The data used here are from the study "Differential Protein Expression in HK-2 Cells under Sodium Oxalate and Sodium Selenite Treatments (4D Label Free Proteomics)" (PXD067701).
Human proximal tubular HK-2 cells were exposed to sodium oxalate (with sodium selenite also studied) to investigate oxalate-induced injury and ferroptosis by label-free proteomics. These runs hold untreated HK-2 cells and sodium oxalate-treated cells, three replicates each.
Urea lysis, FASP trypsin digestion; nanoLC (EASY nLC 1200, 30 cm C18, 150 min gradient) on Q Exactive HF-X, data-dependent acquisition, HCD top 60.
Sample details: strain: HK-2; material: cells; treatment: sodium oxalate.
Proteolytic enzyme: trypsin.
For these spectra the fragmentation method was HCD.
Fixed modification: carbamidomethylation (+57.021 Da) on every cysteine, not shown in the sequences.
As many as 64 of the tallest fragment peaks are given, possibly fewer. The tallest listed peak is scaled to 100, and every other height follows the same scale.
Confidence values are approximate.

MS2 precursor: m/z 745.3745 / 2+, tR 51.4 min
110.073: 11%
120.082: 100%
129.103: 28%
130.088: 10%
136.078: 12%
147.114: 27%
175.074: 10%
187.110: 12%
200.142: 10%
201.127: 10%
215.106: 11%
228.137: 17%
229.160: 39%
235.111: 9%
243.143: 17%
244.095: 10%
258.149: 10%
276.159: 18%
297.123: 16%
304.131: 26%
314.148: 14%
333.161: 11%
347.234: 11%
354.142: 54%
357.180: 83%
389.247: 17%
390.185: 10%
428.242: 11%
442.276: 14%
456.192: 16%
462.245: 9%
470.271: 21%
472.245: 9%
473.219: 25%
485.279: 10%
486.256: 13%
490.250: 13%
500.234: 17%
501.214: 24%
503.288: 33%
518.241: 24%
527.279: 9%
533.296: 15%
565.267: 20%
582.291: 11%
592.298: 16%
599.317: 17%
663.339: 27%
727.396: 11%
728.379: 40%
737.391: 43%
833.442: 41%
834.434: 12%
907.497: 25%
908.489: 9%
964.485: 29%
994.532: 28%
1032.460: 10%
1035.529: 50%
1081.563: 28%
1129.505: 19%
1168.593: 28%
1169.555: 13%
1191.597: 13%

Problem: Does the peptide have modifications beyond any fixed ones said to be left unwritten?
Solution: No modification to report.

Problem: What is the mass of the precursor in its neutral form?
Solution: In daltons, 1488.734, from (m/z − 1.00728) × 2.

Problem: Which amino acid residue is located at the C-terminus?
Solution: Lysine, i.e. K.

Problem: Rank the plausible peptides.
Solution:
* SSFSSSGIGFGESLK (near certain, 99%)

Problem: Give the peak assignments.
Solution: 120.082: immonium F; 129.103: y1-H2O; 130.088: y1-NH3; 147.114: y1; 175.074: b2; 228.137: internal GIG; 258.149: internal SGI; 304.131: b3-H2O; 347.234: y3; 533.296: y5; 663.339: y6-NH3; 737.391: y7; 833.442: y8-NH3; 907.497: y9; 994.532: y10; 1081.563: y11; 1168.593: y12